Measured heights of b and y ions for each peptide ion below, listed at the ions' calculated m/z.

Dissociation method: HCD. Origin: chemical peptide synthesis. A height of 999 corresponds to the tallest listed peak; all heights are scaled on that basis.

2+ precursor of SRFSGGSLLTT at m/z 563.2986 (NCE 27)
120.066 | 100 (y1) / 221.113 | 470 (y2) / 244.140 | 10 (b2) / 334.197 | 20 (y3) / 340.162 | 10 (b7++) /
396.704 | 120 (b8++) / 453.246 | 100 (b9++) / 478.241 | 10 (b4) / 503.769 | 400 (b10++) / 535.262 | 30 (b5) /
592.284 | 20 (b6) / 679.316 | 150 (b7) / 792.400 | 759 (b8) / 905.484 | 999 (b9) / 1006.532 | 100 (b10)

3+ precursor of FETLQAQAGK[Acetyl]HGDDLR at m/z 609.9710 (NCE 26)
175.119 | 20 (y1) / 277.118 | 330 (b2) / 288.203 | 280 (y2) / 356.672 | 30 (y6++) / 378.166 | 130 (b3) /
403.230 | 20 (y3) / 441.725 | 20 (y7++) / 470.236 | 60 (y8++) / 491.250 | 20 (b4) / 505.754 | 80 (y9++) /
518.257 | 20 (y4) / 569.784 | 70 (y10++) / 575.278 | 50 (y5) / 605.302 | 400 (y11++) / 619.309 | 20 (b5) /
669.331 | 400 (y12++) / 712.337 | 70 (y6) / 725.873 | 320 (y13++) / 776.397 | 999 (y14++) / 840.919 | 150 (y15++) /
882.443 | 20 (y7) / 939.464 | 60 (y8) / 1010.501 | 60 (y9) / 1138.560 | 30 (y10) / 1209.597 | 30 (y11)

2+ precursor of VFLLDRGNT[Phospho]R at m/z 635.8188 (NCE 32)
175.119 | 699 (y1) / 247.144 | 999 (b2) / 342.153 | 170 (y5++) / 360.228 | 390 (b3) / 473.312 | 60 (b4) /
527.197 | 70 (y4) / 588.339 | 100 (b5) / 744.440 | 170 (b6) / 798.325 | 80 (y6) / 911.409 | 70 (y7) /
915.505 | 330 (b8)

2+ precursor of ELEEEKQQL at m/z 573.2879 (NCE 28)
132.102 | 276 (y1) / 243.134 | 880 (b2) / 260.160 | 158 (y2) / 372.177 | 118 (b3) / 387.703 | 26 (y6++) /
388.219 | 79 (y3) / 443.711 | 79 (b7++) / 452.225 | 92 (y7++) / 501.219 | 53 (b4) / 507.741 | 66 (b8++) /
508.767 | 39 (y8++) / 516.314 | 342 (y4) / 630.262 | 66 (b5) / 645.357 | 394 (y5) / 758.357 | 118 (b6) /
774.399 | 670 (y6) / 886.415 | 460 (b7) / 903.442 | 999 (y7) / 1014.474 | 105 (b8) / 1016.526 | 39 (y8)

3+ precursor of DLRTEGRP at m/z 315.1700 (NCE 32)
116.071 | 330 (y1) / 193.113 | 20 (b3++) / 229.118 | 10 (b2) / 272.172 | 60 (y2) / 329.193 | 819 (y3) /
358.196 | 999 (y6++) / 385.219 | 110 (b3) / 414.738 | 400 (y7++) / 458.236 | 210 (y4) / 486.267 | 10 (b4) /
559.283 | 240 (y5)

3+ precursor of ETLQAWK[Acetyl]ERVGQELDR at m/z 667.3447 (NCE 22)
231.098 | 60 (b2) / 344.182 | 20 (b3) / 472.240 | 30 (b4) / 486.765 | 80 (y8++) / 532.273 | 20 (y4) /
543.277 | 40 (b5) / 551.286 | 180 (y9++) / 592.807 | 20 (b9++) / 636.339 | 480 (y10++) / 642.341 | 20 (b10++) /
660.331 | 20 (y5) / 717.353 | 70 (y6) / 729.378 | 919 (y11++) / 764.897 | 999 (y12++) / 816.421 | 30 (y7) /
828.926 | 450 (y13++) / 885.468 | 220 (y14++)

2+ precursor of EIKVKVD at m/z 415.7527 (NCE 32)
134.045 | 560 (y1) / 233.113 | 329 (y2) / 243.134 | 49 (b2) / 294.689 | 231 (y5++) / 349.234 | 146 (b6++) /
351.231 | 231 (y6++) / 361.208 | 792 (y3) / 371.229 | 49 (b3) / 460.277 | 548 (y4) / 470.297 | 85 (b4) /
588.372 | 999 (y5) / 598.392 | 73 (b5) / 701.456 | 37 (y6)

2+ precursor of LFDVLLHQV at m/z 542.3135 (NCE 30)
118.086 | 20 (y1) / 246.145 | 90 (y2) / 261.160 | 380 (b2) / 376.187 | 470 (b3) / 383.204 | 639 (y3) /
475.255 | 90 (b4) / 485.771 | 10 (y8++) / 496.288 | 280 (y4) / 588.339 | 40 (b5) / 609.372 | 360 (y5) /
708.440 | 250 (y6) / 823.467 | 999 (y7) / 838.482 | 10 (b7) / 970.536 | 300 (y8)

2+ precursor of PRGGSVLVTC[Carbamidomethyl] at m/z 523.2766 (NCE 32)
179.048 | 999 (y1) / 280.096 | 929 (y2) / 334.198 | 90 (b7++) / 379.165 | 30 (y3) / 383.732 | 60 (b8++) /
434.256 | 100 (b9++) / 554.305 | 140 (b6) / 667.389 | 509 (b7) / 766.457 | 879 (b8) / 867.505 | 240 (b9)

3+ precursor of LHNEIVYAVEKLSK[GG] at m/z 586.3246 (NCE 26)
251.150 | 300 (b2) / 261.156 | 360 (y1) / 304.164 | 50 (b5++) / 348.188 | 250 (y2) / 353.698 | 100 (b6++) /
359.708 | 70 (y5++) / 365.193 | 40 (b3) / 409.243 | 260 (y6++) / 435.229 | 280 (b7++) / 444.761 | 160 (y7++) /
461.272 | 140 (y3) / 470.748 | 400 (b8++) / 494.236 | 200 (b4) / 520.282 | 90 (b9++) / 526.293 | 290 (y8++) /
575.827 | 30 (y9++) / 584.803 | 20 (b10++) / 589.367 | 260 (y4) / 607.320 | 599 (b5) / 648.851 | 30 (b11++) /
696.890 | 80 (y11++) / 705.393 | 140 (b12++) / 706.388 | 999 (b6) / 718.409 | 749 (y5) / 748.909 | 210 (b13++) /
753.912 | 50 (y12++) / 817.478 | 539 (y6) / 869.452 | 290 (b7) / 888.515 | 370 (y7) / 940.489 | 340 (b8) /
1039.557 | 60 (b9) / 1051.578 | 190 (y8) / 1150.647 | 30 (y9) / 1168.600 | 30 (b10) / 1392.773 | 10 (y11)

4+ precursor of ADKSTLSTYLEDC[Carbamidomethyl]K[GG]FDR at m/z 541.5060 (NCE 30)
175.119 | 400 (y1) / 187.071 | 90 (b2) / 219.111 | 40 (y3++) / 290.146 | 300 (y2) / 315.166 | 80 (b3) /
402.198 | 70 (b4) / 420.195 | 200 (y5++) / 437.214 | 999 (y3) / 477.709 | 240 (y6++) / 503.246 | 629 (b5) /
542.230 | 270 (y7++) / 554.259 | 80 (y12+++) / 598.772 | 949 (y8++) / 616.330 | 519 (b6) / 679.352 | 320 (y4) /
680.304 | 490 (y9++) / 703.362 | 100 (b7) / 730.827 | 150 (y10++) / 774.343 | 90 (y11++) / 804.410 | 150 (b8) /
839.383 | 350 (y5) / 954.410 | 759 (y6) / 1083.452 | 879 (y7) / 1196.536 | 270 (y8)

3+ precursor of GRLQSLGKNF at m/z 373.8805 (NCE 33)
166.086 | 739 (y1) / 214.130 | 809 (b2) / 233.126 | 100 (y4++) / 280.129 | 659 (y2) / 327.214 | 430 (b3) /
408.224 | 190 (y3) / 455.272 | 609 (b4) / 465.246 | 999 (y4) / 477.778 | 70 (b9++) / 542.305 | 909 (b5) /
578.330 | 90 (y5)

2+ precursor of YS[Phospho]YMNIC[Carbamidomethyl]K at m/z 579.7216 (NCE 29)
147.113 | 440 (y1) / 307.143 | 999 (y2) / 331.069 | 200 (b2) / 420.228 | 300 (y3) / 534.270 | 679 (y4) /
665.311 | 809 (y5) / 828.374 | 480 (y6) / 995.373 | 210 (y7)